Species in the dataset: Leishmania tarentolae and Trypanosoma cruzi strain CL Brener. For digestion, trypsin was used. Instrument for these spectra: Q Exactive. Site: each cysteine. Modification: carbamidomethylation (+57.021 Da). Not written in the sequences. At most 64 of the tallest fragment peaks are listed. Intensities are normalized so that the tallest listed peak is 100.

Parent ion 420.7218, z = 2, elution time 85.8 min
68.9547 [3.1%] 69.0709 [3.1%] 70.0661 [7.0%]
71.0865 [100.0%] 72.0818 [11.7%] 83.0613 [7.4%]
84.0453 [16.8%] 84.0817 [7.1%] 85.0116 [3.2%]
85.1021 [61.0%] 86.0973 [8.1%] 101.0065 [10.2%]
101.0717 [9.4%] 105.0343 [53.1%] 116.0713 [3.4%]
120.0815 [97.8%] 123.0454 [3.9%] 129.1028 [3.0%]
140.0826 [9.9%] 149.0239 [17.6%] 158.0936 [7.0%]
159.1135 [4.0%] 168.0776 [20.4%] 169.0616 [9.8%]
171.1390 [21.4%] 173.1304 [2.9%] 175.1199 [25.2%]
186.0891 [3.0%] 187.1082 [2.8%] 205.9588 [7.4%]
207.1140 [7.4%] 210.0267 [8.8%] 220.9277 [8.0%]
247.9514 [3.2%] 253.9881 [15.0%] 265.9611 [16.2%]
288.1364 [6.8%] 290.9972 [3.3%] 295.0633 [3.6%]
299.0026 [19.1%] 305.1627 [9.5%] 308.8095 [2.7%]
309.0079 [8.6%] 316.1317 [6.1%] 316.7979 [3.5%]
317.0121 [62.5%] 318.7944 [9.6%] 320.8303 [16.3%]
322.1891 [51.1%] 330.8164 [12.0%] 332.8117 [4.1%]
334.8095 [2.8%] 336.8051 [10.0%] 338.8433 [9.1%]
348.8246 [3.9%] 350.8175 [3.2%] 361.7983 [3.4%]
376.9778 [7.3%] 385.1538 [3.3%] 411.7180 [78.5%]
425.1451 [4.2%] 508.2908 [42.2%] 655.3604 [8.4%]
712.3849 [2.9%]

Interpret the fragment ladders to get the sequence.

The precursor ion at m/z 420.7218 carries charge 2+, so its neutral mass is 839.429 Da.

y series (read from the C-terminus; start 19.018, water plus a proton):
y1 175.1199: +156.1021 = R
y2 322.1891: +147.0692 = F
y4 508.2908: +186.1017 = possibly S + V (order not shown)
y5 655.3604: +147.0696 = F
y6 712.3849: +57.0245 = G
End of the y ladder to MH+: 128.05 = Q

So far the sequence reads QGF<gap 186.1017>FR, with masses in place of the unread parts.

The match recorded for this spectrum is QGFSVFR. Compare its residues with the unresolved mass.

The gap of 186.1017 is SV, calculated 186.100.
Total: 839.429 Da calculated, 839.429 Da from the precursor.

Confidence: 99%
Labelled peaks: immonium V (72.08) | immonium Q-17 (84.05) | a1 (101.07) | immonium F (120.08) | a2 (158.09) | b2-18 (168.08) | b2-17 (169.06) | y1 (175.12) | b2 (186.09) | a3 (305.16) | b3-17 (316.13) | y2 (322.19) | precursor-18^2+ (411.72) | y4 (508.29) | y5 (655.36) | y6 (712.38)